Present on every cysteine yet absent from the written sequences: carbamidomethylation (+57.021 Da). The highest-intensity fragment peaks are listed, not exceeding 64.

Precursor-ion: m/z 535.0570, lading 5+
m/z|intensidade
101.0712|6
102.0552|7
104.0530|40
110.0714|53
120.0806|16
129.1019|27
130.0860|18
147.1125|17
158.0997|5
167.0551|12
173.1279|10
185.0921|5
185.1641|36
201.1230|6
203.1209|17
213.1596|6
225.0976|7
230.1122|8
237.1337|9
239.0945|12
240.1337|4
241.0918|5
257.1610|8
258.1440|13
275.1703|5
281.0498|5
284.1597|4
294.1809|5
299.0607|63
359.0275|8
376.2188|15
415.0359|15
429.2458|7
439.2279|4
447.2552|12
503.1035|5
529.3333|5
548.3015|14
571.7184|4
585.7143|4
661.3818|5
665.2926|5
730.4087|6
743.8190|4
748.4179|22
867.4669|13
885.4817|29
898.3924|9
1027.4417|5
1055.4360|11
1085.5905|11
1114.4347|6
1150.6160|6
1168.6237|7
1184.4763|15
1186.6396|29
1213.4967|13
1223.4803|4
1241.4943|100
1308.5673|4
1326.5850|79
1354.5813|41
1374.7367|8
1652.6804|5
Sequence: VINDEFGIEEGLMTTVHSITATQK and a calcium ion in place of two protons (+37.947 Da), position not fixed by the fragments
Chance of being right: 90%
Alternatives: none close
Precursor neutral mass: 2670.249 Da
Explained peaks:
m/z 101.0712: Imm-Q
m/z 102.0552: Imm-E
m/z 104.0530: Imm-M
m/z 110.0714: Imm-H
m/z 120.0806: Imm-F
m/z 129.1019: y1-H2O
m/z 130.0860: y1-NH3
m/z 147.1125: y1
m/z 173.1279: int. TV-CO
m/z 185.1641: a2
m/z 201.1230: int. TV
m/z 213.1596: b2
m/z 225.0976: int. HS
m/z 230.1122: int. TQ
m/z 237.1337: int. VH
m/z 257.1610: y2-H2O
m/z 258.1440: y2-NH3
m/z 275.1703: y2
m/z 376.2188: y3
m/z 429.2458: y4-H2O
m/z 439.2279: int. TTVH
m/z 447.2552: y4
m/z 548.3015: y5
m/z 661.3818: y6
m/z 730.4087: y7-H2O
m/z 748.4179: y7
m/z 867.4669: y8-H2O
m/z 885.4817: y8
m/z 1027.4417: a9
m/z 1055.4360: b9
m/z 1085.5905: y10
m/z 1168.6237: y11-H2O
m/z 1184.4763: b10
m/z 1186.6396: y11
m/z 1213.4967: a11
m/z 1223.4803: b11-H2O
m/z 1241.4943: b11
m/z 1326.5850: a12
m/z 1354.5813: b12

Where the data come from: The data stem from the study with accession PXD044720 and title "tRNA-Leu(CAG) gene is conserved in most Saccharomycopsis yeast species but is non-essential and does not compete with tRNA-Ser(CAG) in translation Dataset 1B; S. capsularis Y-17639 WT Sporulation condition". Species: Saccharomycopsis capsularis. Conditions of this sample: strain: Y-17639; genotype: wild type; material: cells; medium: YM agar; time: 24 days; condition: sporulation. Digestion of the proteins employed trypsin. The instrument was Q Exactive. Charge deconvolution was applied to those fragments whose charge was readable.